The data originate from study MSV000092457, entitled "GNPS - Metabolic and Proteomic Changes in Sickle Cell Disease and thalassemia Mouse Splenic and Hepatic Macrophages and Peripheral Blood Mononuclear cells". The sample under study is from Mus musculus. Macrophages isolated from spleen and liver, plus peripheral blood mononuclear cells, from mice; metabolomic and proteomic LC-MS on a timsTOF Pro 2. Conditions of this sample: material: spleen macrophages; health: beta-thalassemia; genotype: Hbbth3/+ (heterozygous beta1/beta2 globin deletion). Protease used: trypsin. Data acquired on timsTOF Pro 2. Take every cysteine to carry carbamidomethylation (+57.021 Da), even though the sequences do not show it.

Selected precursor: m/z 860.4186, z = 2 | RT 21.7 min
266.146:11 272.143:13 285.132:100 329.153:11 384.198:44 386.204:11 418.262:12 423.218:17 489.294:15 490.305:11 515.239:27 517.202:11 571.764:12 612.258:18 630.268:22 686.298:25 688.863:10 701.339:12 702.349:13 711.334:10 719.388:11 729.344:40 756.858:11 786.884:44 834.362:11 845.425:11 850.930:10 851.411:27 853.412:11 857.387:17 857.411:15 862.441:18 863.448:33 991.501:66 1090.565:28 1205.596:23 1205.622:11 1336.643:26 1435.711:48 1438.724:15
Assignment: FHVMDVQGSTEASAIK
Confidence: secure
Elemental formula: C74H118N20O25S | Calculated monoisotopic mass: 1718.8298 Da | Precursor error: -4.1 ppm | Share of listed intensity explained: 77% | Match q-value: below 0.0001 | Protein: Protein disulfide-isomerase A4 (Pdia4, P08003) | Measured neutral mass: 1718.823 Da | Residues whose order the peaks leave open: G8-S9, T10-E11, S13-K16
Assignments: 418.26: y4, 489.29: y5, 719.39: y7, 863.45: y9, 991.50: y10, 1090.57: y11, 1205.60: y12, 1336.64: y13, 1435.71: y14, 786.88: y15++, 285.13: b2, 384.20: b3, 515.24: b4, 630.27: b5, 729.34: b6, 857.39: b7, 845.43: y9-H2O, 423.22: y9-H2O++, 612.26: b5-H2O, 711.33: b6-H2O, 686.30: b13-H2O++, 701.34: a6, 851.41: parent-H2O++